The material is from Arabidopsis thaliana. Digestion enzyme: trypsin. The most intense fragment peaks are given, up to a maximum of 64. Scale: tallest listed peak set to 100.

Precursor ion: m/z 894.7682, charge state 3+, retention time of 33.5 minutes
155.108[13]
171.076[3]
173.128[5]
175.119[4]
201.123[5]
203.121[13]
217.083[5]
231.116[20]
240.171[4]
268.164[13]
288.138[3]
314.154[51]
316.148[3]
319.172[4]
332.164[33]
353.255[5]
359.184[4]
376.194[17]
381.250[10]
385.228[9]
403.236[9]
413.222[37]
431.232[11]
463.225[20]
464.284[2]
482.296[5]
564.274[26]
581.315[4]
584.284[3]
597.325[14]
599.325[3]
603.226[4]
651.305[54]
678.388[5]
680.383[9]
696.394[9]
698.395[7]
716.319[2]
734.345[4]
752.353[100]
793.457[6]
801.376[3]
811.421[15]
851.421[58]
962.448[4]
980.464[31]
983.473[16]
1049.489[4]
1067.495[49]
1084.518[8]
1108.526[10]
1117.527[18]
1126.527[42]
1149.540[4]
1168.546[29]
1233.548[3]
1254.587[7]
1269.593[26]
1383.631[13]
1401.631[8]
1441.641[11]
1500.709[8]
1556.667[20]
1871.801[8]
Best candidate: VMTVPGIITDVDGDTTSEVTSTSGGSR
Probability correct: 99%
Mods: none
Molecular formula: C109H184N30O46S
Explained intensity: 83%
Bonds covered: 20 of 26
Assignments:
internal-TV-CO	173.128
y1	175.119
internal-TV	201.123
a2	203.121
internal-TD	217.083
b2	231.116
internal-PGI	268.164
b3-H2O	314.154
internal-TDV	316.148
y3	319.172
b3	332.164
y4	376.194
internal-PGII	381.250
a4	403.236
b4-H2O	413.222
b4	431.232
y5	463.225
internal-PGIIT	482.296
y6	564.274
internal-PGIITD	597.325
y7	651.305
b7-H2O	680.383
b7	698.395
y8-H2O	734.345
y8	752.353
b8-H2O	793.457
y9	851.421
y10-H2O	962.448
y10	980.464
y21 2+	1049.489
y11	1067.495
y23-H2O 2+	1117.527
y23 2+	1126.527
y12	1168.546
y13	1269.593
y15	1441.641
y16	1556.667
y19	1871.801